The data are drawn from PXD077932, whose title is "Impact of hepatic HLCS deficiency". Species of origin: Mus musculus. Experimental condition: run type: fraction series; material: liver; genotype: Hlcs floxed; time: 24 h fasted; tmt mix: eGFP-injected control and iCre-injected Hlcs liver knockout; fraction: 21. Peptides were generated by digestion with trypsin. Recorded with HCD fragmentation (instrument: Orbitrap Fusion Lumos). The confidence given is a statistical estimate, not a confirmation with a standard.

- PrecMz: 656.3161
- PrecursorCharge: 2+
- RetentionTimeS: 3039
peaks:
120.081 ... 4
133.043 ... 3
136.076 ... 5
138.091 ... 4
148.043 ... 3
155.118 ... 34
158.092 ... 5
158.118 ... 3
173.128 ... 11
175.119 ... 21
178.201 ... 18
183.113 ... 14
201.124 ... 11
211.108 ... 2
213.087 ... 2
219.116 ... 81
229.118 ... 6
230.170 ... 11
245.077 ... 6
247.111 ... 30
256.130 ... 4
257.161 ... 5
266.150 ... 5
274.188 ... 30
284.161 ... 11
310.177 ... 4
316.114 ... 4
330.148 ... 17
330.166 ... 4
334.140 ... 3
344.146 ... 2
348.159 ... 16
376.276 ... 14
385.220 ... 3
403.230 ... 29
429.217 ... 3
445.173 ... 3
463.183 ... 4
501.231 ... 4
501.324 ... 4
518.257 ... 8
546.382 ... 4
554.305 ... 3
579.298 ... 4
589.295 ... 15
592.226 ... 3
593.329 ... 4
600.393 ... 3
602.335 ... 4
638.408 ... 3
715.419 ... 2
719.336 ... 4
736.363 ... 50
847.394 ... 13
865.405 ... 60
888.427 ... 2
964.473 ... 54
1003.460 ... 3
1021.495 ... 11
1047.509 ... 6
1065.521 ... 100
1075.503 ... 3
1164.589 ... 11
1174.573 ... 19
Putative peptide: M(ox)VTVEFADEVR
How sure: near certain
Modifications: oxidation on M1
Molecular formula: C56H90N14O20S
Theoretical neutral mass: 1310.6177 Da
Error: -0.0 ppm
Explained intensity: 78%
Cleavages seen: 10 of 10
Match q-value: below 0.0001
From protein: Fermitin family homolog 2 (Fermt2, Q8CIB5)
Position in protein: 623-633
Taxon: Mus musculus
Order not shown by the fragments: none
Annotation:
imm(F)	120.081
y1-NH3	158.092
int. VT-CO	173.128
y1	175.119
b2-CH4SO	183.113
int. VT	201.124
int. VE-H2O	211.108
a2	219.116
int. VE	229.118
int. DE	245.077
b2	247.111
y2-NH3	257.161
y2	274.188
b3-CH4SO	284.161
int. ADE	316.114
b3-H2O	330.148
int. TVE	330.166
int. FAD	334.140
int. DEV	344.146
b3	348.159
y3-H2O	385.220
y3	403.230
b4-H2O	429.217
int. EFAD	463.183
y4-NH3	501.231
y4	518.257
y5	589.295
y6-NH3	719.336
y6	736.363
y7-H2O	847.394
y7	865.405
y8	964.473
y9-H2O	1047.509
y9	1065.521
y10	1164.589